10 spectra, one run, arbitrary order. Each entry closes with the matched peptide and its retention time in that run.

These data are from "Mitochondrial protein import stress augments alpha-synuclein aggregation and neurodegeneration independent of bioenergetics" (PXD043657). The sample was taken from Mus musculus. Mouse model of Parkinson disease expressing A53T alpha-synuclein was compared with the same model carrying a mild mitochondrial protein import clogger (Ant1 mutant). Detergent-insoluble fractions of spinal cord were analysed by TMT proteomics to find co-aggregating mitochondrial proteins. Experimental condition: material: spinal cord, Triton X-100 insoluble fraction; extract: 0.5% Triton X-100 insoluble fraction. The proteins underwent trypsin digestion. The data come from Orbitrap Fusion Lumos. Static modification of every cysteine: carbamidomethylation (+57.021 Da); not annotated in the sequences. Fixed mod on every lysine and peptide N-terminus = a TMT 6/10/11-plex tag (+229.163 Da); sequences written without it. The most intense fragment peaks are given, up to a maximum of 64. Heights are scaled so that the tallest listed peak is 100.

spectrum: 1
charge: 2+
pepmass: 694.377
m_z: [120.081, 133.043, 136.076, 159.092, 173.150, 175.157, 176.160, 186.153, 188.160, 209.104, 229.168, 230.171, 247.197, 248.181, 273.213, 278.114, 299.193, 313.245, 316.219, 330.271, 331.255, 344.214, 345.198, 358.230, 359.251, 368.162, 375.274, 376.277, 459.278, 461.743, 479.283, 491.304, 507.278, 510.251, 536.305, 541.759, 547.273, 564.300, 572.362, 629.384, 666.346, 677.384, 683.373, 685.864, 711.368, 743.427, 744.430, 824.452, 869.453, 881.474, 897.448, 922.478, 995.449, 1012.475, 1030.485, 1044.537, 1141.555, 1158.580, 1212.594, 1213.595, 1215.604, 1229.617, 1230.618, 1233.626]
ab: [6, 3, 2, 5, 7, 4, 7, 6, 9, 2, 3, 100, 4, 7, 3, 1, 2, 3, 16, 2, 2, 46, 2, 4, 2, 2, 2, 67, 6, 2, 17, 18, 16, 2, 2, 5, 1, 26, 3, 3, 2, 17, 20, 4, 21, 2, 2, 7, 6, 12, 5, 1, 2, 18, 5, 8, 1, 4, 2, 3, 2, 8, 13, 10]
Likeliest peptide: NYGFWDK
Confidence: 0.99
Fragment annotation:
120.081  Imm-F
136.076  Imm-Y
159.092  Imm-W
230.171  cleaved tag
316.219  a1+
344.214  b1+
359.251  y1-NH3+
368.162  internal YGF
376.277  y1+
479.283  a2+
491.304  y2+
507.278  b2+
536.305  a3+
547.273  b3-NH3+
564.300  b3+
677.384  y3+
683.373  a4+
685.864  parent-NH3++
711.368  b4+
824.452  y4+
869.453  a5+
881.474  y5+
897.448  b5+
995.449  b6-NH3+
1012.475  b6+
1044.537  y6+
Elution time: 92.5 minutes

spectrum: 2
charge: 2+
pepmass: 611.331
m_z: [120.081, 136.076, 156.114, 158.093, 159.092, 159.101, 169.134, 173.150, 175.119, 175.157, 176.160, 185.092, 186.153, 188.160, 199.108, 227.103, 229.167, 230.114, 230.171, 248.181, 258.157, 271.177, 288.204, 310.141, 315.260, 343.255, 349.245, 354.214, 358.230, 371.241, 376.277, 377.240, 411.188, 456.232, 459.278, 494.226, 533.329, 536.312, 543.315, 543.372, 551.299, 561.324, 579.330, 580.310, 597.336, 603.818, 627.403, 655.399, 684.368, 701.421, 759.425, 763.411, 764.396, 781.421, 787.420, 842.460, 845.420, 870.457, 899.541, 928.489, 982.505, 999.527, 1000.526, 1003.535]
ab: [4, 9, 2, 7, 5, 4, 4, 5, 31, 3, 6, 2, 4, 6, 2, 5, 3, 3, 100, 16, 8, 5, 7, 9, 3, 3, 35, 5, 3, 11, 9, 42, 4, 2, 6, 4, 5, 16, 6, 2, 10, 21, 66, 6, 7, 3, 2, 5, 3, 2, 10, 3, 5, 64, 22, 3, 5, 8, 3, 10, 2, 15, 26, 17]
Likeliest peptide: FPSPEM[+15.9949]IR
Confidence: 0.99
Fragment annotation:
120.081  Imm-F
158.093  y1-NH3+
175.119  y1+
230.171  cleaved tag
271.177  y2-NH3+
288.204  y2+
349.245  a1+
371.241  y3-CH4SO+
377.240  b1+
411.188  internal PSPE
533.329  a3+
543.315  b3-H2O+
561.324  b3+
579.330  parent-CH4SO++
597.336  y5-CH4SO+
684.368  y6-CH4SO+
759.425  a5+
781.421  y7-CH4SO+
787.420  b5+
845.420  y7+
870.457  b6-CH4SO+
Elution time: 77.3 minutes

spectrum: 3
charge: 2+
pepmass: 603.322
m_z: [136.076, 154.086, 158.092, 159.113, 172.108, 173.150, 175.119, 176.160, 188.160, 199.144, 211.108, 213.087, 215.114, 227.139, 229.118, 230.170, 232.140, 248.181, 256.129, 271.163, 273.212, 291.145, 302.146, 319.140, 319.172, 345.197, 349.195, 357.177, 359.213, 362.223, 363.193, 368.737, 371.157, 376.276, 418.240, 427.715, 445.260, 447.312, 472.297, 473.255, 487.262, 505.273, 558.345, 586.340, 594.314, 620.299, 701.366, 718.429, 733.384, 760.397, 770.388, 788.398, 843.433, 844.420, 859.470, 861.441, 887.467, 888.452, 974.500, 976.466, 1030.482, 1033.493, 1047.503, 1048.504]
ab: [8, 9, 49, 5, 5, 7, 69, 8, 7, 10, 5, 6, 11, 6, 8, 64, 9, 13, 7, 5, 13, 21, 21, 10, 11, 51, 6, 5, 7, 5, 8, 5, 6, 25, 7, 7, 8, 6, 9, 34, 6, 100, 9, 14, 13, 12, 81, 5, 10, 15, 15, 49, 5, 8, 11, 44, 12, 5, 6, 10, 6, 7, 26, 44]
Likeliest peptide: DQLDSVSGR
Confidence: 0.99
Fragment annotation:
158.092  y1-NH3+
175.119  y1+
215.114  y2-NH3+
229.118  internal LD
230.170  cleaved tag
232.140  y2+
302.146  y3-NH3+
319.172  y3+
345.197  b1+
357.177  internal QLD
418.240  y4+
445.260  a2+
473.255  b2+
487.262  y5-H2O+
505.273  y5+
558.345  a3+
586.340  b3+
594.314  parent-H2O++
620.299  y6+
701.366  b4+
733.384  y7+
770.388  b5-H2O+
788.398  b5+
843.433  y8-H2O+
844.420  y8-NH3+
859.470  a6+
861.441  y8+
887.467  b6+
974.500  b7+
Elution time: 37.0 minutes

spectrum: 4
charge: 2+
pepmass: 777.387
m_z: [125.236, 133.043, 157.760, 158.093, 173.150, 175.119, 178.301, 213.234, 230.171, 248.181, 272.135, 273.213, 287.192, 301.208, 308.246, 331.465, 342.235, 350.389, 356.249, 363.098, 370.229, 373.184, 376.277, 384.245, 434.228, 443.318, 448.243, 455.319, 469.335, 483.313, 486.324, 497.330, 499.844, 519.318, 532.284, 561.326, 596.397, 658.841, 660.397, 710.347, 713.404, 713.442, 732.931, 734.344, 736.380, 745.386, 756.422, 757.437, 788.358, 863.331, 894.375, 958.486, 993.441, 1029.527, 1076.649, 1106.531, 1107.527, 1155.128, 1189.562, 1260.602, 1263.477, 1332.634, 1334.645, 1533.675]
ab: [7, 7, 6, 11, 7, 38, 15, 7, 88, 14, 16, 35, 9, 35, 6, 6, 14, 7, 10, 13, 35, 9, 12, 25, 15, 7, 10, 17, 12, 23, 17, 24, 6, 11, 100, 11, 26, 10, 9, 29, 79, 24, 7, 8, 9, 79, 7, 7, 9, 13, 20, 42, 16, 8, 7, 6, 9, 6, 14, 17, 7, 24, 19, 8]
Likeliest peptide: AM[+15.9949]LVCSDAATNR
Confidence: 0.99
Fragment annotation:
133.043  Imm-C(cam)
158.093  y1-NH3+
175.119  y1+
230.171  cleaved tag
272.135  y2-NH3+
273.213  a1+
301.208  b1+
363.098  internal CSD
373.184  y3-NH3+
384.245  b2-CH4SO+
448.243  b2+
497.330  b3-CH4SO+
532.284  y5+
561.326  b3+
596.397  b4-CH4SO+
660.397  b4+
734.344  y7+
745.386  parent-CH4SO++
894.375  y8+
958.486  b7-CH4SO+
993.441  y9+
1029.527  b8-CH4SO+
1106.531  y10+
1189.562  y11-CH4SO+
Elution time: 46.2 minutes

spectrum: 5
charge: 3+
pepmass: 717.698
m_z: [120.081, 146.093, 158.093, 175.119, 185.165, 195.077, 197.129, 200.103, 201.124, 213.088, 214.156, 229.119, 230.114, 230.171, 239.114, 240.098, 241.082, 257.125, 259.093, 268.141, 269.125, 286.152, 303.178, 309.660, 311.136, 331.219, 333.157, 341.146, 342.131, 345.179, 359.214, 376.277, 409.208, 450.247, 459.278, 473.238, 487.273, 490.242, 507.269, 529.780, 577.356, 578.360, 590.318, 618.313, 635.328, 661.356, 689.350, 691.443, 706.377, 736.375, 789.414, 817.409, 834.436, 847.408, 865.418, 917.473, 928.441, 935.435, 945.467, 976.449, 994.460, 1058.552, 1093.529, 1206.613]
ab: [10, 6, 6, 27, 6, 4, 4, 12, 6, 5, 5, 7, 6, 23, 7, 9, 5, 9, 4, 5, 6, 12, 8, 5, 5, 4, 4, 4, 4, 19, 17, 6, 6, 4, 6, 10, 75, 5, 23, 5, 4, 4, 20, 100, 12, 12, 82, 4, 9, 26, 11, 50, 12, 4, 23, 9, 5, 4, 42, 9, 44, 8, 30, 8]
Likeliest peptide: EQMAQQLVEETQGFQR
Confidence: 0.99
Fragment annotation:
120.081  Imm-F
158.093  y1-NH3+
175.119  y1+
200.103  internal AQ
201.124  internal VE-CO
229.119  internal VE
230.114  internal TQ
230.171  cleaved tag
241.082  internal EE-H2O
257.125  internal QQ
259.093  internal EE
286.152  y2-NH3+
303.178  y2+
331.219  a1+
333.157  internal QGF
359.214  b1+
450.247  y3+
459.278  a2+
487.273  b2+
490.242  y4-NH3+
507.269  y4+
590.318  a3+
618.313  b3+
635.328  y5+
661.356  a4+
689.350  b4+
736.375  y6+
789.414  a5+
817.409  b5+
847.408  y7-H2O+
865.418  y7+
917.473  a6+
928.441  b6-NH3+
945.467  b6+
976.449  y8-H2O+
994.460  y8+
1058.552  b7+
1093.529  y9+
1206.613  y10+
Elution time: 96.0 minutes

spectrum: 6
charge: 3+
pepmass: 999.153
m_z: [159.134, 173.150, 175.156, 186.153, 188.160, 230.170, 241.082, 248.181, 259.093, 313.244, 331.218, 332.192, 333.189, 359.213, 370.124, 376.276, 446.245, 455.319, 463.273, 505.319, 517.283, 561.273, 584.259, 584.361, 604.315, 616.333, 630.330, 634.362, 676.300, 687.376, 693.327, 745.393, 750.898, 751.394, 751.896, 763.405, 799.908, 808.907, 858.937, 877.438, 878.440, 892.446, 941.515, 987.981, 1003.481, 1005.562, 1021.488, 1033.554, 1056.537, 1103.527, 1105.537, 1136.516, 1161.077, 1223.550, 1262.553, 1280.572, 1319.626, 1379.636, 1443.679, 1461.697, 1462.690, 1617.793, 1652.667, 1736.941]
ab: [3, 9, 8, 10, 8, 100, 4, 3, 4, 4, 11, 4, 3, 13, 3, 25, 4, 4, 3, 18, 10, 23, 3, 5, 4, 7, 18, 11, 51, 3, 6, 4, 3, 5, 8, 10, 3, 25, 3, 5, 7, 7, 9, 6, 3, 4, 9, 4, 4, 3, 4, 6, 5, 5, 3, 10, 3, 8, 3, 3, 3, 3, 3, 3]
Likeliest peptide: ESDDKPEIEDVGSDEEEEEK
Confidence: 0.99
Fragment annotation:
230.170  cleaved tag
241.082  internal EE-H2O
259.093  internal EE
331.218  a1+
359.213  b1+
376.276  y1+
446.245  b2+
455.319  internal KP
505.319  y2+
517.283  b5++
561.273  b3+
584.259  internal PEIED
584.361  internal KPE
630.330  b7++
634.362  y3+
676.300  b4+
745.393  y4-H2O+
751.394  b9++
751.896  b9++ isotope
763.405  y4+
799.908  b10-H2O++
808.907  b10++
878.440  b12-NH3++
892.446  y5+
987.981  b14++
1003.481  y6-H2O+
1005.562  a5+
1021.488  y6+
1033.554  b5+
1136.516  y7+
1223.550  y8+
1262.553  y9-H2O+
1280.572  y9+
1379.636  y10+
Elution time: 79.9 minutes

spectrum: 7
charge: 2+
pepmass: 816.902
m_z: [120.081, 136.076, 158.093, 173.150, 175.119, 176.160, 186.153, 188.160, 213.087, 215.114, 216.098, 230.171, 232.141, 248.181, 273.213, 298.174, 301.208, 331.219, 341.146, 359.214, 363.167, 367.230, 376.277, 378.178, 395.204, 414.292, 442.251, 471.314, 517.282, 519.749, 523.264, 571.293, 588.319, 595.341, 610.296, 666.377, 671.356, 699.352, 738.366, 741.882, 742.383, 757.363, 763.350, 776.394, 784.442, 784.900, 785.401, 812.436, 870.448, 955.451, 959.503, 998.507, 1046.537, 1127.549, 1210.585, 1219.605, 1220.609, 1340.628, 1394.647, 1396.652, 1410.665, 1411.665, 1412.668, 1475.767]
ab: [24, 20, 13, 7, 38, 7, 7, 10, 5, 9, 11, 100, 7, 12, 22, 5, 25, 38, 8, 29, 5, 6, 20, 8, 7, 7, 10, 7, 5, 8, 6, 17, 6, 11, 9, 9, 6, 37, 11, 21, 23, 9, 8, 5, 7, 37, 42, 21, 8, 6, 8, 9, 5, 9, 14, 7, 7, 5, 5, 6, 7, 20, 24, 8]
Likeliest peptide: EM[+15.9949]EQLFSQYGR
Confidence: 0.99
Fragment annotation:
120.081  Imm-F
136.076  Imm-Y
158.093  y1-NH3+
175.119  y1+
215.114  y2-NH3+
230.171  cleaved tag
232.141  y2+
331.219  a1+
359.214  b1+
363.167  internal FSQ
378.178  y3-NH3+
395.204  y3+
442.251  b2-CH4SO+
523.264  y4+
571.293  b3-CH4SO+
610.296  y5+
699.352  b4-CH4SO+
757.363  y6+
763.350  b4+
784.900  parent-CH4SO++
785.401  parent-CH4SO++ isotope
812.436  b5-CH4SO+
870.448  y7+
959.503  b6-CH4SO+
998.507  y8+
1046.537  b7-CH4SO+
1127.549  y9+
1210.585  y10-CH4SO+
Elution time: 76.0 minutes

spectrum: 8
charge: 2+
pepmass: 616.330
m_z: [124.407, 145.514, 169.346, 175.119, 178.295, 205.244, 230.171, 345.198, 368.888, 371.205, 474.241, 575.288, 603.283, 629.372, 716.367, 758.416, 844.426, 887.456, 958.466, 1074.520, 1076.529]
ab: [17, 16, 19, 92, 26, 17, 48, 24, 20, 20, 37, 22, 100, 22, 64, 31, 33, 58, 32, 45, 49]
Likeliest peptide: DEELQNVR
Confidence: 0.99
Fragment annotation:
175.119  y1+
230.171  cleaved tag
345.198  b1+
371.205  y3-NH3+
474.241  b2+
575.288  a3+
603.283  b3+
629.372  y5+
716.367  b4+
758.416  y6+
844.426  b5+
887.456  y7+
958.466  b6+
Elution time: 41.7 minutes

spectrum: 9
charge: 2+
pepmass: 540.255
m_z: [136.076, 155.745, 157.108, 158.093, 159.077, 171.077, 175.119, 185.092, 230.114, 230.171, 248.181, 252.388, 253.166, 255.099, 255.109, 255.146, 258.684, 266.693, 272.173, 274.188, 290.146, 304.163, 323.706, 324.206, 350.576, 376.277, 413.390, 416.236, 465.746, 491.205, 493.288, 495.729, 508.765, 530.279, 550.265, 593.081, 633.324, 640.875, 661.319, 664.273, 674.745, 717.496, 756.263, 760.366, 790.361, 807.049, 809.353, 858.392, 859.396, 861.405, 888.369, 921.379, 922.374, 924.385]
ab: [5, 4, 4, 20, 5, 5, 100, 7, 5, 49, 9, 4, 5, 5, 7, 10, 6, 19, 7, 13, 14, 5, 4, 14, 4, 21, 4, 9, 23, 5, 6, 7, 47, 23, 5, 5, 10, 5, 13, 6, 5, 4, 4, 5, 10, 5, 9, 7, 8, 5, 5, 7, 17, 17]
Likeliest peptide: GENMEDR
Confidence: 0.95
Fragment annotation:
157.108  y1-H2O+
158.093  y1-NH3+
175.119  y1+
230.171  cleaved tag
290.146  y2+
416.236  b2+
530.279  b3+
633.324  a4+
661.319  b4+
664.273  y5+
790.361  b5+
888.369  b6-NH3+
Elution time: 14.8 minutes

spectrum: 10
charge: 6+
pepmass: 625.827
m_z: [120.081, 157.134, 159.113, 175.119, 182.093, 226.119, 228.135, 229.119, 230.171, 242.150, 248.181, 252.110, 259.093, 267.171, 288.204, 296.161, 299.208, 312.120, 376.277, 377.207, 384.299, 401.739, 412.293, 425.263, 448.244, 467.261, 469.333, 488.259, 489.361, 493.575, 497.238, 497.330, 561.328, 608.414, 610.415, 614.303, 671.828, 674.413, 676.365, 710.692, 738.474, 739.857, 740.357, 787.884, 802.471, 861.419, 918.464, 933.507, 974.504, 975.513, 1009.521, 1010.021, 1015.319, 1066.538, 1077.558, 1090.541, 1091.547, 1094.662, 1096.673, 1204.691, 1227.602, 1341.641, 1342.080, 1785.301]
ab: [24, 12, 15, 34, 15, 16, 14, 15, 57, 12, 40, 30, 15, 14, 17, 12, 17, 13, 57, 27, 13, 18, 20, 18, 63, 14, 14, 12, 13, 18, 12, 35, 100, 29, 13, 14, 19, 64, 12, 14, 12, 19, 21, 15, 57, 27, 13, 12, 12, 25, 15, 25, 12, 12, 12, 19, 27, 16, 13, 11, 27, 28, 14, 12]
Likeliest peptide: M[+15.9949]ALIQMGSVEEAVQALIELHNHDLGENHHLR
Confidence: 0.99
Fragment annotation:
175.119  y1+
228.135  internal VQ
229.119  internal VE
230.171  cleaved tag
242.150  internal IQ
252.110  internal HN
259.093  internal EE
288.204  y2+
377.207  b1+
425.263  y3+
448.244  b2+
488.259  y8++
493.575  y12+++
497.330  b3-CH4SO+
561.328  b3+
610.415  b4-CH4SO+
614.303  y10++
674.413  b4+
676.365  y5+
738.474  b5-CH4SO+
739.857  y12++
740.357  y12++ isotope
787.884  y13-NH3++
802.471  b5+
933.507  b6+
975.513  y8+
1009.521  y17++
1010.021  y17++ isotope
1077.558  b8+
1090.541  y9+
1227.602  y10+
1341.641  y11+
Elution time: 128.4 minutes